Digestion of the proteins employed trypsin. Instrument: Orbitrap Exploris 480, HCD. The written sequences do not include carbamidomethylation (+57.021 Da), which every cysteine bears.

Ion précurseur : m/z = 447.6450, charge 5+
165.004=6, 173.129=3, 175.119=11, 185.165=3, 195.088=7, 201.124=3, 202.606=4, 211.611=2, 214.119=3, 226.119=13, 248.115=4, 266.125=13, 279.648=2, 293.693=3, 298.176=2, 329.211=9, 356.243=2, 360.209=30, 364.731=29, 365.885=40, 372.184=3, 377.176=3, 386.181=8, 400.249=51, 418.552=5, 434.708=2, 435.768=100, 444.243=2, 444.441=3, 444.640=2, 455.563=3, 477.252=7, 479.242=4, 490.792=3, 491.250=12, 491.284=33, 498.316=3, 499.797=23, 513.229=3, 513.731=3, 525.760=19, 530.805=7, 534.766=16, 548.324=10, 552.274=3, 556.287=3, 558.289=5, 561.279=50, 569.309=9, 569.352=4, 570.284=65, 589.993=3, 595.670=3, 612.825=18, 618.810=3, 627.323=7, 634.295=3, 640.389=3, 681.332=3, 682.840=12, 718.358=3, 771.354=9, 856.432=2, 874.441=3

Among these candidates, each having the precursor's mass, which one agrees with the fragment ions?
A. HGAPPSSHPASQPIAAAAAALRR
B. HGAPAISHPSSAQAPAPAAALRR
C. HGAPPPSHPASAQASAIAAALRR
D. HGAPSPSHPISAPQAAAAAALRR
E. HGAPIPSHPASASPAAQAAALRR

It is D, HGAPSPSHPISAPQAAAAAALRR. The b and y ion matches total 17 for A, 5 for B, 5 for C, 24 for D and 5 for E.

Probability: 0.99
Matched peaks: y9^2 = 435.768, b12^2 = 570.284, y8^2 = 400.249, b12-18^2 = 561.279, y11^3 = 365.885, y10-17^2 = 491.284, y7^2 = 364.731, y10^2 = 499.797, b11-18^2 = 525.760, b11^2 = 534.766, b3 = 266.125, int PQ = 226.119, b14^2 = 682.840, b10^2 = 491.250, y1 = 175.119, y11^2 = 548.324, b8 = 771.354, y6^2 = 329.211, b8^2 = 386.181, b2 = 195.088, b3-18 = 248.115, b15^3 = 479.242, y5-17 = 569.352, parent-17^5+i = 444.441, y6-17 = 640.389, b14^3 = 455.563, int AAA = 214.119, b7 = 634.295, int IS-28 = 173.129, b15^2 = 718.358, int IS = 201.124, y4-17 = 498.316, b8-18^2 = 377.176, y5^2 = 293.693, b13^2 = 618.810, y18^3 = 595.670, parent-17^5 = 444.243, b9^2 = 434.708, int PIS = 298.176, parent-17^5+2i = 444.640